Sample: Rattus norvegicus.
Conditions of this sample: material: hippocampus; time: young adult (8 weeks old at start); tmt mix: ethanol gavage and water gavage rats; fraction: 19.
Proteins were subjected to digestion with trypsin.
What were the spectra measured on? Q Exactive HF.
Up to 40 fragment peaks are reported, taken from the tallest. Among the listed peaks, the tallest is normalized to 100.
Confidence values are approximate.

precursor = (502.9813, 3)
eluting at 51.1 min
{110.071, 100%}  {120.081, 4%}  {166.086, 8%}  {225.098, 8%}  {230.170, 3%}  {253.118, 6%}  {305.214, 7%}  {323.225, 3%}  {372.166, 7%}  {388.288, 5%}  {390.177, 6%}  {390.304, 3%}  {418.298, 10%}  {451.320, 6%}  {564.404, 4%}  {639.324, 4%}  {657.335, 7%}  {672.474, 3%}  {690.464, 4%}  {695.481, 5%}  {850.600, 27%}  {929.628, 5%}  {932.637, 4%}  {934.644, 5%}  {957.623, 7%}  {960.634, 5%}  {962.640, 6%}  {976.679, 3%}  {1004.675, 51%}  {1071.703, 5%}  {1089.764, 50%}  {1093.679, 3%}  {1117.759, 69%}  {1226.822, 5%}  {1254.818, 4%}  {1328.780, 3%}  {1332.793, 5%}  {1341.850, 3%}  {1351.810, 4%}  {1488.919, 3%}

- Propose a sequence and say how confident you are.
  {"[TMTpro]-IK[TMTpro]PGLHSF": "99%"}

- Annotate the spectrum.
  immonium H at 110.07; b5 at 1117.76; b4 at 1004.68; a5 at 1089.76; b2 at 850.60; b1 at 418.30; y1 at 166.09; int(HS) at 225.10; y3-H2O at 372.17; y6 at 657.34; tag ion at 305.21; y3 at 390.18; y2 at 253.12; a6 at 1226.82; immonium F at 120.08; b6 at 1254.82; y6-H2O at 639.32; b7 at 1341.85; a4 at 976.68; a1 at 390.30

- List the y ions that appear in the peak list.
  y1, y2, y3 and y6.

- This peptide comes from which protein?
  Guanine nucleotide exchange factor C9orf72 homolog (C9orf72, Q66HC3), residues 455 to 462; it is shared, with other genes numbering 1.

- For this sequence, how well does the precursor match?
  Referenced to the computed m/z of 502.9811, the error is +0.4 ppm.